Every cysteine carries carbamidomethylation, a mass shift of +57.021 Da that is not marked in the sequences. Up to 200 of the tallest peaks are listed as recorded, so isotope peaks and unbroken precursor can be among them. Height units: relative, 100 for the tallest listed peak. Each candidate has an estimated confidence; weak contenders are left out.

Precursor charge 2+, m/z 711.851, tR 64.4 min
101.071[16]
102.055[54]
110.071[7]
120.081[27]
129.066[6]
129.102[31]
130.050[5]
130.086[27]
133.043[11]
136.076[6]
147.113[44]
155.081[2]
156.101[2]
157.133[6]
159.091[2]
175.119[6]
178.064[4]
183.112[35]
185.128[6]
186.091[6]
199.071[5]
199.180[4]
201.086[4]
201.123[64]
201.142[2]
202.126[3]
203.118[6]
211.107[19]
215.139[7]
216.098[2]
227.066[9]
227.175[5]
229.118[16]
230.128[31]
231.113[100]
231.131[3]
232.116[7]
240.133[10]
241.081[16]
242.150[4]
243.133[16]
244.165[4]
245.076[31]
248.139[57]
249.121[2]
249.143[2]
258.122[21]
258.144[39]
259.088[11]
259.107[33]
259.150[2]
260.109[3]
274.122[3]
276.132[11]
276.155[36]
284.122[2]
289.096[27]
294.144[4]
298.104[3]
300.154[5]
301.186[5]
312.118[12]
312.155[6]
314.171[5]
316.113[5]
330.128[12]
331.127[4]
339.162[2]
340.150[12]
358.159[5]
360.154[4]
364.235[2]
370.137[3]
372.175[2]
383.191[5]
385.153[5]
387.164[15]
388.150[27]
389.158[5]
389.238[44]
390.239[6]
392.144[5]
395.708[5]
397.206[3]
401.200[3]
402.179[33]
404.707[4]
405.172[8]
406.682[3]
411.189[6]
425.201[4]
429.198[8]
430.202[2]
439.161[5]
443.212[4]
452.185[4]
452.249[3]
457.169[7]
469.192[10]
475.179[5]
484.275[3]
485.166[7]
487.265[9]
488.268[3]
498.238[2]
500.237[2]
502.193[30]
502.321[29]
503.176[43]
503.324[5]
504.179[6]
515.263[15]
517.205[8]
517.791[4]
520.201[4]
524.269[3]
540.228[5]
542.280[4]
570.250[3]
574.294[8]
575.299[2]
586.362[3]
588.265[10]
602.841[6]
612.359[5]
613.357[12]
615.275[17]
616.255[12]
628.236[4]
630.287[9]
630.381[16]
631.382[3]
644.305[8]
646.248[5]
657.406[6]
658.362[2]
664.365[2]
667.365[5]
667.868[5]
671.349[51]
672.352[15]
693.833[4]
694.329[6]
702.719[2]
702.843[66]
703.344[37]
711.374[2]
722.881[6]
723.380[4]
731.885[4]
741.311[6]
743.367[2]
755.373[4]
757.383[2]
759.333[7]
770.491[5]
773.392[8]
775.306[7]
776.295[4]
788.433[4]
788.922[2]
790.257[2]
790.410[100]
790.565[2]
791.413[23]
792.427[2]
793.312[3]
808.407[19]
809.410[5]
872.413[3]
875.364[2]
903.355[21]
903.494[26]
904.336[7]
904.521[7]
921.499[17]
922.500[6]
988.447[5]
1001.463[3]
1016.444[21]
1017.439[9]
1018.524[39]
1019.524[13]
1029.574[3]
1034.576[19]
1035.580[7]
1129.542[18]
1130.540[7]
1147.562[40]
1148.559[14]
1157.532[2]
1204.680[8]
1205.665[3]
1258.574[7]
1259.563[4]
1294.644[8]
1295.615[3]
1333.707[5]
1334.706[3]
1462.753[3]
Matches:
* QFEDICQLLEK - 99%
Mods: only the fixed ones
Monoisotopic mass: 1421.6861 Da
Peaks accounted for: 790.410 y6, 702.843 prec-H2O++, 201.123 int(DI-CO), 248.139 a2, 102.055 E immonium, 147.113 y1, 389.238 y3, 503.176 b4-NH3, 1018.524 y8, 258.144 y2-H2O, 703.344 prec-H2O++ isotope, 276.155 y2, 259.107 b2-NH3, 402.179 int(ICQ), 129.102 y1-H2O, 245.076 int(ED), 502.193 b4-H2O, 502.321 y4, 120.081 F immonium, 289.096 int(CQ), 388.150 b3-NH3, 130.086 y1-NH3, 903.494 y7, 791.413 y6 isotope, 258.122 b2-H2O, 903.355 b7-H2O, 1016.444 b8-H2O, 1129.542 b9-H2O, 615.275 b5-H2O, 101.071 a1, 229.118 int(DI), 630.381 y5, 243.133 int(LE), 515.263 int(ICQL), 387.164 b3-H2O, 1019.524 y8 isotope, 616.255 b5-NH3, 340.150 int(EDI-H2O), 613.357 y5-NH3, 276.132 b2, 133.043 C(cam) immonium, 1017.439 b8-H2O isotope, 227.066 int(ED-H2O), 517.205 int(DICQ), 1294.644 y10, 773.392 y6-NH3, 405.172 b3, 574.294 y9++, 775.306 b6-H2O, 215.139 int(LE-CO), 1258.574 b10-H2O, 904.336 b7-NH3, 1130.540 b9-H2O isotope, 504.179 b4-NH3 isotope, 390.239 y3 isotope, 358.159 int(EDI), 503.324 y4 isotope, 227.175 int(LL), 395.708 y6++, 392.144 int(FED), 242.150 int(QL), 520.201 b4, 776.295 b6-NH3, 199.180 int(LL-CO), 202.126 int(DI-CO) isotope, 631.382 y5 isotope, 484.275 int(QLLE), 260.109 b2-NH3 isotope, 274.122 int(IC), 452.249 y7++, 793.312 b6, 259.150 y2-H2O isotope, 249.143 a2 isotope
Looks chimeric with: TNDVAGDGTTTACVLAQAIVR, 3+, precursor 711.69. Ions: 175.119 y1, 216.098 b2, 331.127 b3, 586.362 y5, 657.406 y6, 770.491 y7

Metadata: The origin of the sample is Moorella thermoacetica ATCC 39073. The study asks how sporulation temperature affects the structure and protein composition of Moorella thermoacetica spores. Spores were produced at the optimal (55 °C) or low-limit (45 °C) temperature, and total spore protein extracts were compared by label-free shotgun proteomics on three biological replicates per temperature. Experimental condition: strain: ATCC 39073; material: spores; treatment: sporulation at 55 °C; medium: meat liver agar; extract: total spore protein extract. Digestion protease: trypsin. Setup: Exactive Plus, HCD.